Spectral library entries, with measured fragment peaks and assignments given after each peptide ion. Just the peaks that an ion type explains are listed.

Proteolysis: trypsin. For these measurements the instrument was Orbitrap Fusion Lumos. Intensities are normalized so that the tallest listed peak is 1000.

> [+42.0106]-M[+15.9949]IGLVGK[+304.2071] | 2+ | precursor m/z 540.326
```
162.058 | 83 "a1+"
275.142 | 215 "a2+"
303.136 | 462 "b2+"
305.213 | 79 "tag ion"
360.158 | 1000 "b3+"
451.320 | 115 "y1+"
473.242 | 53 "b4+"
508.340 | 851 "y2+"
607.409 | 377 "y3+"
720.491 | 28 "y4+"
777.515 | 76 "y5+"
```
Probability: 0.99

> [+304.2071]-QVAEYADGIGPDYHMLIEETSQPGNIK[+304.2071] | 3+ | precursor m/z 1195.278
```
376.149 | 74 "int PDY"
433.273 | 211 "b1+"
451.319 | 299 "y1+"
532.339 | 157 "b2+"
564.402 | 100 "y2+"
603.376 | 119 "b3+"
732.420 | 170 "b4+"
832.519 | 1000 "y5+"
910.937 | 375 "b14++"
966.521 | 139 "b6+"
976.459 | 172 "b15++"
1033.006 | 217 "b16++"
1081.541 | 291 "b7+"
1090.047 | 138 "y16++"
1138.562 | 160 "b8+"
1154.062 | 108 "b18++"
1251.655 | 174 "b9+"
1520.768 | 102 "b12+"
```
Probability: 0.99

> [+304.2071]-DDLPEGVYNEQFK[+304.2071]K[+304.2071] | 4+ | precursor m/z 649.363
```
136.075 | 319 "imm. Y"
227.102 | 235 "int PE"
278.113 | 111 "int YN"
284.124 | 268 "int PEG"
305.214 | 183 "tag ion"
420.240 | 69 "b1+"
442.315 | 364 "y2++"
451.320 | 396 "y1+"
515.849 | 476 "y3++"
535.268 | 1000 "b2+"
571.366 | 120 "y4-NH3++"
579.879 | 289 "y4++"
635.393 | 127 "y5-H2O++"
644.400 | 269 "y5++"
701.421 | 365 "y6++"
774.441 | 117 "y7-NH3++"
782.952 | 382 "y7++"
860.998 | 81 "y9++"
874.449 | 161 "b5+"
913.458 | 40 "b6-H2O+"
931.468 | 650 "b6+"
1002.543 | 86 "a7+"
1030.538 | 263 "b7+"
```
Probability: 0.99

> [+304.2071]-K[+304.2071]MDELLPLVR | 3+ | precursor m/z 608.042
```
175.118 | 748 "y1+"
305.214 | 156 "tag ion"
369.261 | 120 "b1++"
467.295 | 406 "y4-NH3+"
484.323 | 628 "y4+"
492.296 | 480 "b3++"
556.816 | 642 "b4++"
580.383 | 87 "y5-NH3+"
597.405 | 234 "y5+"
613.357 | 804 "b5++"
669.900 | 718 "b6++"
670.401 | 1000 "b6++ iso1"
710.491 | 313 "y6+"
774.965 | 117 "b8++"
775.468 | 186 "b8++ iso1"
839.534 | 941 "y7+"
954.561 | 197 "y8+"
1085.601 | 246 "y9+"
```
Probability: 0.99